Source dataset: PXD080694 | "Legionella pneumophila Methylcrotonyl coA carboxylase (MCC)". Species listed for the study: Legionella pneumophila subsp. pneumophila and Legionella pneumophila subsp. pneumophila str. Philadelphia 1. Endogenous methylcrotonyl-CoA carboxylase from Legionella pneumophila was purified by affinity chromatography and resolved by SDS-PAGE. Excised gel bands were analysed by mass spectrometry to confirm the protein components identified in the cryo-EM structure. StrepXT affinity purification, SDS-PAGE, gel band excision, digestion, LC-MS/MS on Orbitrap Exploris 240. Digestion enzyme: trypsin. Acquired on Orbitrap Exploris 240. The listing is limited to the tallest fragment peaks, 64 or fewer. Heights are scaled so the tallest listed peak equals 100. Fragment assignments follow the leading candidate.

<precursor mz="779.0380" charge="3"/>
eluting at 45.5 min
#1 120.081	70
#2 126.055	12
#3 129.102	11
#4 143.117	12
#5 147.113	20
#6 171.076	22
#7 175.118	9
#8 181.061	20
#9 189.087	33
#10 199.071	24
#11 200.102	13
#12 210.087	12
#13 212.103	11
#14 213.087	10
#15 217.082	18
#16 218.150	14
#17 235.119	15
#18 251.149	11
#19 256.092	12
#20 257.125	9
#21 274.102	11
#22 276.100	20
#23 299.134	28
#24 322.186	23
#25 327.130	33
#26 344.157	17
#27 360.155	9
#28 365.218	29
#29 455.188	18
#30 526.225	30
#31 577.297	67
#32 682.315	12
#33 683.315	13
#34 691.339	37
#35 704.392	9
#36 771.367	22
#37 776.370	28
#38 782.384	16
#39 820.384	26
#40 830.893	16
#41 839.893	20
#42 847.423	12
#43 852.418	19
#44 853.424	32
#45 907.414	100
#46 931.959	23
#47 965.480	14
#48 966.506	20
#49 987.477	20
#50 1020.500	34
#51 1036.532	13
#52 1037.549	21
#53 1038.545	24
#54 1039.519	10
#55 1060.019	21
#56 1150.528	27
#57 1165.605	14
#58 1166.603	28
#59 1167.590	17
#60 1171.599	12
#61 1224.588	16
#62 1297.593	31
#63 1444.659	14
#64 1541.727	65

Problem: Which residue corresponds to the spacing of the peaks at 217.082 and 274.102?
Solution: The gap is 57.020, which matches glycine (G), residue mass 57.021.

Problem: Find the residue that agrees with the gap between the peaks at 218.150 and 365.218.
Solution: The observed gap, 147.068, agrees with the residue mass of phenylalanine (F), 147.068.

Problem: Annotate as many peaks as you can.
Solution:
147.113  y1
218.150  y2
365.218  y3
577.297  y5
691.339  y6
820.384  y7
907.414  y8
1020.500  y9
1224.588  y11
1541.727  y14
771.367  y14++
839.893  y15++
931.959  y17++
1060.019  y20++
217.082  b2
274.102  b3
129.102  y1-H2O
830.893  y15-H2O++
987.477  y18-NH3++
199.071  b2-H2O
256.092  b3-H2O
327.130  b4-H2O
455.188  b5-H2O
526.225  b6-H2O
776.370  b8-H2O
1150.528  b12-H2O
1297.593  b13-H2O
189.087  a2
200.102  AQ internal
212.103  NP internal
213.087  PD internal
235.119  HP internal
251.149  IH internal
257.125  GAQ internal
322.186  AIH internal
344.157  SGAQ internal
360.155  PDF internal
120.081  imm F

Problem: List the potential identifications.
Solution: ESGAQAIHPGYGFLSENPDFAK, probability 99%

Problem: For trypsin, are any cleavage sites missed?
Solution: No missed sites.